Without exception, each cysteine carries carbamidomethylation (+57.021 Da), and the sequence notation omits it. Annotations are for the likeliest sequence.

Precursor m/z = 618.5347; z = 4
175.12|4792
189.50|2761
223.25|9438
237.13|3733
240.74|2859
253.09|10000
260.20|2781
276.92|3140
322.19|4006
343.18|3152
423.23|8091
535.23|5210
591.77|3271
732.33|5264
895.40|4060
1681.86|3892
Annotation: y1 = 175.12, int VH = 237.13, int HD = 253.09, y2 = 322.19, y3 = 423.23, b5 = 535.23, y6 = 732.33, b8 = 895.40
Candidates:
* RGSSM(ox)VNFVHDYTTQDGHTFR	90%
Formula: C105H155N33O35S
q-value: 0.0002
Observed mass: 2470.110 Da
Residues whose order the peaks leave open: R1-M5, V6-F8, V9-Q15, D16-H18

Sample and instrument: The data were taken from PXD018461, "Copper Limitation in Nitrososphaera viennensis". This sample is of Nitrososphaera viennensis EN76 origin. The study examines how the soil ammonia-oxidizing archaeon Nitrososphaera viennensis responds to copper limitation induced by the chelator TETA. Transcriptomics compared copper-limited and copper-replete cultures. Proteomics covered only two copper-limited cultures harvested on day 13, with no control proteomes. Experimental condition: strain: EN76; material: cells; treatment: copper limitation (TETA chelator); time: 13 days; extract: TRIzol protein extract. Digested with trypsin. Instrument used: Q Exactive Plus. These are deconvoluted peaks, so an ion of higher charge, the precursor included, can appear at its 1+ m/z.